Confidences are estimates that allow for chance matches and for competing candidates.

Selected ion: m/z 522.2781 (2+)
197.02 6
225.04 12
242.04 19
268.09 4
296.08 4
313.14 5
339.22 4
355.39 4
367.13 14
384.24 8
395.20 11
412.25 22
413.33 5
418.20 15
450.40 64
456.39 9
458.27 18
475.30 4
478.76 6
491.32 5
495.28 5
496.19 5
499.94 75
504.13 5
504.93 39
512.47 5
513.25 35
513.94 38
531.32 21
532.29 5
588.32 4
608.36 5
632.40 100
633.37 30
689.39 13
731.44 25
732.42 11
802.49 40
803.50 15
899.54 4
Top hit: [Carbamidomethyl]-SPAVTLNER [likely]
Neutral mass: 1042.542 Da
Peak assignments: y3 418.20 | y4 531.32 | y5 632.40 | y6 731.44 | y7 802.49 | y8 899.54 | y8(2+) 450.40 | b2 242.04 | b3 313.14 | b4 412.25 | b5-H2O 495.28 | b6-H2O 608.36 | a4 384.24 | b4 iso1 413.33 | y4 iso1 532.29 | y5 iso1 633.37 | y6 iso1 732.42 | y7 iso1 803.50

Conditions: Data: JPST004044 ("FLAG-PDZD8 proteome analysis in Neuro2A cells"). This one is from Mus musculus. The protein sample was treated with trypsin for digestion. Recorded on LTQ Orbitrap. Expect fragment mass errors of up to 0.5 m/z.